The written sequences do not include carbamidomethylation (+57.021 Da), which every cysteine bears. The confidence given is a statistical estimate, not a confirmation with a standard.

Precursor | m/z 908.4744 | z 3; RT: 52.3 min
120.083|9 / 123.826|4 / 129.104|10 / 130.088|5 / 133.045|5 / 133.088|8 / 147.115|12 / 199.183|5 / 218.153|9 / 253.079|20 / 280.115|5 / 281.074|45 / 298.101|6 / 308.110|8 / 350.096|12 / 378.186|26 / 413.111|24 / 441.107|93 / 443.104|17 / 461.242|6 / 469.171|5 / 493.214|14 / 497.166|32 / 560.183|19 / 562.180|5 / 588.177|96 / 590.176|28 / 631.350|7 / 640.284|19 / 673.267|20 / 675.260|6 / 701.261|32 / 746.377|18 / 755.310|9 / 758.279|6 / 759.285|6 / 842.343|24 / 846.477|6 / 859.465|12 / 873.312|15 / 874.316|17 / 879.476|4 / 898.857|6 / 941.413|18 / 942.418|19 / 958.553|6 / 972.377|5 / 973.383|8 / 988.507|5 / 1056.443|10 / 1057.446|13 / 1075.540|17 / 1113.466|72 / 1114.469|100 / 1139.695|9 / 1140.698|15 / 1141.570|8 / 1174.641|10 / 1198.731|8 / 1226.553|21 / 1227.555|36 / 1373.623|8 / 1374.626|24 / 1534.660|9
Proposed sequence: SKNFTTTVLQNDSIVSEIN[Deamidated]GIAQDK
Conf.: probable, 90%
Mods: deamidation on N19
Precursor error: +12.9 ppm
From protein: ATP-dependent zinc metalloprotease FtsH (ftsH, A0A4R9CGJ7)
Protein positions: 94-118
Protein's organism: Carnobacterium divergens
Precursor neutral mass: 2722.401 Da
Order taken from the database: S1-V8, L9-V15, G20-I21, A22-D24
Ions assigned: 120.083 -> Imm-F, 129.104 -> y1-H2O, 130.088 -> y1-NH3, 147.115 -> y1, 461.242 -> y4, 631.350 -> y6, 746.377 -> y7, 859.465 -> y8, 879.476 -> b8, 988.507 -> y9, 1075.540 -> y10

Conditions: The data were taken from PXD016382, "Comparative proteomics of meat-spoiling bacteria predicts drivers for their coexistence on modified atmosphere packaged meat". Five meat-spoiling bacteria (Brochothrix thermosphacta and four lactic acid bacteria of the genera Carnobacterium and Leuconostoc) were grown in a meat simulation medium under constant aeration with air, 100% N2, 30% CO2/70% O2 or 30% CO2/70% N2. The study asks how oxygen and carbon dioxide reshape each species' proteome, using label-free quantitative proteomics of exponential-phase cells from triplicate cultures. Proteolysis was carried out with trypsin. MS instrument: Q Exactive HF-X | fragmentation: HCD.